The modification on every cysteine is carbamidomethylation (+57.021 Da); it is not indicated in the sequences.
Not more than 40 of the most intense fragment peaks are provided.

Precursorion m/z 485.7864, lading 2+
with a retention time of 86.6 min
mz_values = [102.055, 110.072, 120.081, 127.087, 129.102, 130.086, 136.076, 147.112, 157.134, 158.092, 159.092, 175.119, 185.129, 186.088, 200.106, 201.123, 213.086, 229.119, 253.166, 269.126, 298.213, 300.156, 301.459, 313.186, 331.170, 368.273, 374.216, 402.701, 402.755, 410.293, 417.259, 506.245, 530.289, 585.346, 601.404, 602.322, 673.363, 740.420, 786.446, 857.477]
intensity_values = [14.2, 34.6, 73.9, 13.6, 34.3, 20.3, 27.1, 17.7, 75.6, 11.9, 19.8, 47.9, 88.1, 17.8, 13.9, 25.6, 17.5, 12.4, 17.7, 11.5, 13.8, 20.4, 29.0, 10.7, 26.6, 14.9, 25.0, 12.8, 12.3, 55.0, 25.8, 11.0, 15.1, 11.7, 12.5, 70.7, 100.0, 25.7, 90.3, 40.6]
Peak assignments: 175.119 y1+ +R, 374.216 y3+ +AQ, 602.322 y5+ +DL, 673.363 y6+ +A, 786.446 y7+ +L, 857.477 y8+ +A, 185.129 b2+ +LA, 298.213 b3+ +L, 158.092 y1-NH3+, 157.134 a2+, 201.123 int. DL-CO, 229.119 int. DL, 300.156 int. LAD, 313.186 int. LAQ
Proposed sequence: LALADLAQR
Chance of being right: 99%
Formula: C42H75N13O13; Calculated monoisotopic mass: 969.5607 Da; Precursor mass error: -2.6 ppm; Explained intensity: 52%; Bond coverage: 6 of 8; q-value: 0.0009; From protein: Hexokinase-3 (HK3, A0A0B8RZH6); Protein positions: 321-329; Species: Sus scrofa; Residues the ladder does not order: D5-L6, A7-Q8

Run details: In terms of species, the sample is from Sus scrofa domesticus. Protease for the digest: trypsin. The instrument in this experiment was Q Exactive HF; ions were fragmented by HCD.